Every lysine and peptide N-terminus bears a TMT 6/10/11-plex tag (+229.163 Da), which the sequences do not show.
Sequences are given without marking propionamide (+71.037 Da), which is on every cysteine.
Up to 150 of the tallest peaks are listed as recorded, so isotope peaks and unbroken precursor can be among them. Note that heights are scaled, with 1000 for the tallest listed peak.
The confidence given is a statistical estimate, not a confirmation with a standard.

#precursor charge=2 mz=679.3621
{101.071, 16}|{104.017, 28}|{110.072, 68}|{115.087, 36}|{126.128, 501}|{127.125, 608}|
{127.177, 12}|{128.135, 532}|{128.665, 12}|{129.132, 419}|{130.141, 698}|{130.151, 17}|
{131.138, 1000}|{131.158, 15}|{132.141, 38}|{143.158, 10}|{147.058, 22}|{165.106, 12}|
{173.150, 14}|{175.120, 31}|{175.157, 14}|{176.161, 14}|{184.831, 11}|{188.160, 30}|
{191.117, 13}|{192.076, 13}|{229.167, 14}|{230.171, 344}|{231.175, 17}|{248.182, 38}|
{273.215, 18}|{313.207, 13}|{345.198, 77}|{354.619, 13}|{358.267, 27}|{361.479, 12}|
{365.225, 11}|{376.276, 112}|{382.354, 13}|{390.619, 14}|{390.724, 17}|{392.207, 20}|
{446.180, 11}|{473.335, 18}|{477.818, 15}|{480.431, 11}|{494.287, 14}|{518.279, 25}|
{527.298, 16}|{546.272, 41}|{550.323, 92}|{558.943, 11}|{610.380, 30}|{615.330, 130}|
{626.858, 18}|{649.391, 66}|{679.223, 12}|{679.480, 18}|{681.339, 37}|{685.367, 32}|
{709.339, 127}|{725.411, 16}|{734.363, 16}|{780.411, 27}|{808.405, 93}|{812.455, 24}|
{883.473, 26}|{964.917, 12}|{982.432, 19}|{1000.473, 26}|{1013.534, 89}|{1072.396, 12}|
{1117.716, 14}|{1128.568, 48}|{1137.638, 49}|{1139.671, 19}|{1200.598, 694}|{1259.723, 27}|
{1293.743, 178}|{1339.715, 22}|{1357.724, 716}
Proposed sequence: DGGSYVCK
Estimated confidence: 98%
Could also be: none found
Modified residues: only the fixed ones
Chemical formula: C53[13C]8H98N12[15N]2O18S
Explained intensity: 73%
Bond coverage: 5 of 7
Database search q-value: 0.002
Source protein: Neural cell adhesion molecule 2 (Ncam2, O35136)
Position in protein: 275-282
Taxon: Mus musculus
Observed mass: 1356.710 Da
Stretches of unproven order: G2-S4
Annotation: y1+ (376.28); y2+ (550.32); y3+ (649.39); y4+ (812.46); y7+ (1013.53); b1+ (345.20); b4+ (546.27); b5+ (709.34); b6+ (808.41); y1-H2O+ (358.27); a4+ (518.28); a5+ (681.34); a6+ (780.41); precursor+ (1357.72); tag ion (230.17); reporter (126.13); reporter (127.13); reporter (128.14); reporter (129.13); reporter (130.14); reporter (131.14); reporter 13C (132.14); tag ion 13C (231.18)

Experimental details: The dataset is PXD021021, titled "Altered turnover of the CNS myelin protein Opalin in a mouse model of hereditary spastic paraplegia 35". Organism of origin: Mus musculus. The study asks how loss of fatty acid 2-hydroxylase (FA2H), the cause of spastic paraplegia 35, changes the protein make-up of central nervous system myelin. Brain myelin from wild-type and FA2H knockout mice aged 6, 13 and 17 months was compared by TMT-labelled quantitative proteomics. Conditions of this sample: material: brain myelin; mixed conditions: wild type and FA2H knockout at 6, 13 and 17 months. Digest: trypsin. Mass spectrometer used: LTQ Orbitrap Velos. Fragment m/z values are singly charged equivalents where a charge could be assigned, and as recorded otherwise.